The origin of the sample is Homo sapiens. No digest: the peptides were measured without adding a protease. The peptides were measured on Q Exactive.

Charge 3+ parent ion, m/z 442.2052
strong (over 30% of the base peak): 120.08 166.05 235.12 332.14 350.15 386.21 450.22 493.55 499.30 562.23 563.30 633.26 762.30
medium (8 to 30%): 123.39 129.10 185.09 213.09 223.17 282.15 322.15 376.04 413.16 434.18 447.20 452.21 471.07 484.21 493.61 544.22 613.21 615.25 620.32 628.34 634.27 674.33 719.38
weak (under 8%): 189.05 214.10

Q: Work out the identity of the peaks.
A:
ion	m/z
y1	166.05
int PD-CO	185.09
int PD	213.09
b2	235.12
y4²⁺	282.15
y2	322.15
b3-H2O	332.14
b3	350.15
y3-CH4SO	386.21
b4	447.20
y3	450.22
y4-CH4SO	499.30
b5-H2O	544.22
b5	562.23
y4	563.30
b6-H2O	615.25
y5-CH4SO	628.34
b6	633.26
y5-H2O	674.33
b7	762.30

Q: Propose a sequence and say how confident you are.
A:
  HPDPDAELQRM(ox) (0.99)